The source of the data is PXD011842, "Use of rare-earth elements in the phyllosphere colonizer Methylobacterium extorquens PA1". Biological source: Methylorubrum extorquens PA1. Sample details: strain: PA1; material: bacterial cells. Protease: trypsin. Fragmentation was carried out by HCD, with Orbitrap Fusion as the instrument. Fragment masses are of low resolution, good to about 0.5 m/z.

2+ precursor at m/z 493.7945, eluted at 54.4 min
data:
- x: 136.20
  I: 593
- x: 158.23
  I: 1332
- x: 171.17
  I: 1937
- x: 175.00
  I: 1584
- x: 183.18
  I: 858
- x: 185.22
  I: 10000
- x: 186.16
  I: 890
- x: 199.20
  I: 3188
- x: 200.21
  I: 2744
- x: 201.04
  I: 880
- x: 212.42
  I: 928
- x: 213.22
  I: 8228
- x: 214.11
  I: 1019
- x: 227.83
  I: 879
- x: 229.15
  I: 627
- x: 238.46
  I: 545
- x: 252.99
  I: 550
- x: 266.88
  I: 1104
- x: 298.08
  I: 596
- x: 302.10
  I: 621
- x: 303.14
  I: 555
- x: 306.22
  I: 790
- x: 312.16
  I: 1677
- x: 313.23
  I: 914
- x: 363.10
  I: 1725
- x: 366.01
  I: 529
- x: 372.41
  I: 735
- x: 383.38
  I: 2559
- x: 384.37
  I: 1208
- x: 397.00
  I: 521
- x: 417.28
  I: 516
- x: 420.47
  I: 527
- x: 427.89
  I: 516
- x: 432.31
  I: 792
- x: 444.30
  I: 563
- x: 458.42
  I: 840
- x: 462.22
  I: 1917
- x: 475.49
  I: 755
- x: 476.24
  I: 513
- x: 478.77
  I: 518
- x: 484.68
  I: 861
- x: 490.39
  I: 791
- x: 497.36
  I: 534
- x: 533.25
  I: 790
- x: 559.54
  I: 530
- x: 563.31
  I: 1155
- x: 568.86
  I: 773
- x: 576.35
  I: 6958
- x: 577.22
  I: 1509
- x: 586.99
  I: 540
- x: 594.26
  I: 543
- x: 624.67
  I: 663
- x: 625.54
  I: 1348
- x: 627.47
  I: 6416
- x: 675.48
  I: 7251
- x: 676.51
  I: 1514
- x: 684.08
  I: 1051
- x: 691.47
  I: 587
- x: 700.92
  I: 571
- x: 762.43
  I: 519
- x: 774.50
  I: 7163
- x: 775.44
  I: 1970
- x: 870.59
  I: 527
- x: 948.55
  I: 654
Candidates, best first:
#1 VLVVNVMGR | 99%
Modifications: none | Formula: C43H79N13O11S | Matched intensity: 53% | Observed mass: 985.574 Da
Interpreted peaks: 158.23 -> y_1-NH3, 175.00 -> y_1, 185.22 -> a_2, 213.22 -> b_2, 312.16 -> b_3, 363.10 -> y_3, 462.22 -> y_4, 484.68 -> prec-H2O²⁺, 497.36 -> a_5, 576.35 -> y_5, 577.22 -> y_5 M+1, 675.48 -> y_6, 676.51 -> y_6 M+1, 774.50 -> y_7, 775.44 -> y_7 M+1, 870.59 -> y_8-NH3